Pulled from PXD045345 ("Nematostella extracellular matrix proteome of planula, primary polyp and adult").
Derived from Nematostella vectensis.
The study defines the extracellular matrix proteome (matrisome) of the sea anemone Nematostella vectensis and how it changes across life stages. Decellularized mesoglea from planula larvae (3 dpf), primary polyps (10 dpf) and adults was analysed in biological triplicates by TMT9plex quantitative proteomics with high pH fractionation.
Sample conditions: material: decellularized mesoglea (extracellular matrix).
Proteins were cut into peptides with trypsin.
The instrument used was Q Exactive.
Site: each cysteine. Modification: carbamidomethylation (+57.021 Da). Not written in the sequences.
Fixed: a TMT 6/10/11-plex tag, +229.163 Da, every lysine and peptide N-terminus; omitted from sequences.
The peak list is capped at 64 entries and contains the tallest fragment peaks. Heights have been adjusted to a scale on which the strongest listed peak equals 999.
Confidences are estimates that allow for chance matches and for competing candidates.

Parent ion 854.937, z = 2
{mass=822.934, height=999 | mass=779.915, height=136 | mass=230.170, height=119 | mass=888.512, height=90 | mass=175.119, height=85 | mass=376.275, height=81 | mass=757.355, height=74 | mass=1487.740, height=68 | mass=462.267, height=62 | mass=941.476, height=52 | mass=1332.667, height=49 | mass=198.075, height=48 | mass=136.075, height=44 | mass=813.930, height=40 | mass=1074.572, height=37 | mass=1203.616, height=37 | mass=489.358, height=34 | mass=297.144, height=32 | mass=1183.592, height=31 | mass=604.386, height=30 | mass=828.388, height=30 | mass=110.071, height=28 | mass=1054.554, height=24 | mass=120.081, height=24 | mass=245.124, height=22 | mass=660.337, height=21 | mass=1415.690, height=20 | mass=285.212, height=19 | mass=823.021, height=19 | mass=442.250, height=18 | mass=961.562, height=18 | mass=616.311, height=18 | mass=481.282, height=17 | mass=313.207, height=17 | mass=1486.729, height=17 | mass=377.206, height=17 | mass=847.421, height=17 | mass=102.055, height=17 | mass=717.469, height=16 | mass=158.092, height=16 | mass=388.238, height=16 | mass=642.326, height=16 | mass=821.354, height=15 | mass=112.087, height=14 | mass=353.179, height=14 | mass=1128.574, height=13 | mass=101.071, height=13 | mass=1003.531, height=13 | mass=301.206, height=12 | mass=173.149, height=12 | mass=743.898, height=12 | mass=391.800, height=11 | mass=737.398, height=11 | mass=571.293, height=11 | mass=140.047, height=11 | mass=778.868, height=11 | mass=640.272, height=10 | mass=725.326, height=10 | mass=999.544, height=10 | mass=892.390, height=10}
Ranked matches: {"M(ox)EEADALIESLSR": 0.99}
Modified residues: oxidation on M1; Molecular formula: C68[13C]4H122N17[15N]O27S; Calculated mass: 1707.8552 Da; Share of listed intensity explained: 66%; Bond coverage: 8 of 12; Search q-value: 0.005; Protein's organism: Nematostella vectensis; Observed mass: 1707.859 Da
Annotation:
m/z 175.119: y1
m/z 462.267: y4
m/z 888.512: y8
m/z 1003.531: y9
m/z 1074.572: y10
m/z 1203.616: y11
m/z 1332.667: y12
m/z 377.206: b1
m/z 821.354: b5
m/z 892.390: b6
m/z 158.092: y1-NH3
m/z 245.124: y2-NH3
m/z 442.250: b2-CH4SO
m/z 571.293: b3-CH4SO
m/z 642.326: b4-CH4SO
m/z 757.355: b5-CH4SO
m/z 828.388: b6-CH4SO
m/z 941.476: b7-CH4SO
m/z 1054.554: b8-CH4SO
m/z 822.934: precursor-CH4SO^2
m/z 102.055: imm(E)
m/z 112.087: imm(R-NH3)
m/z 230.170: cleaved tag